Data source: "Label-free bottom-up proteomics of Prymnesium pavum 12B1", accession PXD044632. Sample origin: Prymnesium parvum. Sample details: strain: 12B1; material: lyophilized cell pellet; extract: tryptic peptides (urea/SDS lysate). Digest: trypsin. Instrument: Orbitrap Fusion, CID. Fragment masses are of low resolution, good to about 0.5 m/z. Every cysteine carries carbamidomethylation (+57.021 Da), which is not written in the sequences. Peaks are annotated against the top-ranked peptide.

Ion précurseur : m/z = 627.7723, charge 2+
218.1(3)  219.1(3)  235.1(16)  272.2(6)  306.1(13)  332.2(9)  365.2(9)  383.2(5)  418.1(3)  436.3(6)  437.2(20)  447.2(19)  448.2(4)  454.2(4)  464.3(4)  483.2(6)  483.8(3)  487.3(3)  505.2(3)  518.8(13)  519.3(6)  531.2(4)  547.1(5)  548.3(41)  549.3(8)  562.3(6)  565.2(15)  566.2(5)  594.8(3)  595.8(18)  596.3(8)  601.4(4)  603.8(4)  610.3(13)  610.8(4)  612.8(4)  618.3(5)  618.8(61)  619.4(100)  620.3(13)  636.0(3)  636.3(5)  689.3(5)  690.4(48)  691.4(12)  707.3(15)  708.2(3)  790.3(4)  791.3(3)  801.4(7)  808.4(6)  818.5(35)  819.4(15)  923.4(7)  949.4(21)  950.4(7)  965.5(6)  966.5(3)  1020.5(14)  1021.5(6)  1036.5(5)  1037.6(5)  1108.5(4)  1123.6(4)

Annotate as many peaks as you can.
mz,ion
218.1,y(2)
219.1,b(2)
272.2,b(3)-H2O
332.2,y(3)
437.2,b(4)
447.2,y(4)
448.2,y(4) isotope
518.8,y(10) 2+
531.2,y(5)-NH3
547.1,b(5)-H2O
548.3,y(5)
549.3,y(5) isotope
562.3,y(11) 2+
565.2,b(5)
566.2,b(5) isotope
601.4,y(6)-H2O
618.3,b(6)-H2O
618.8,prec-H2O 2+
619.4,y(6)
620.3,y(6) isotope
636.3,b(6)
689.3,b(7)-H2O
690.4,y(7)
691.4,y(7) isotope
707.3,b(7)
708.2,b(7) isotope
790.3,b(8)-H2O
801.4,y(8)-NH3
808.4,b(8)
818.5,y(8)
819.4,y(8) isotope
923.4,b(9)
965.5,y(9)
966.5,y(9) isotope
1036.5,y(10)
1037.6,b(10)
1108.5,b(11)
1123.6,y(11)

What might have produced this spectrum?
1. MSAM[Oxidation]QAATDNAK (98%)

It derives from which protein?
F-ATPase gamma subunit (AB1Y20_023323, A0AB34JGA5), residues 335 to 346.

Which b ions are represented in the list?
b2, b4, b5, b6, b7, b8, b9, b10 and b11.

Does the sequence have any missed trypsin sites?
Zero missed sites.

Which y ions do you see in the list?
y2, y3, y4, y5, y6, y7, y8, y9, y10 and y11.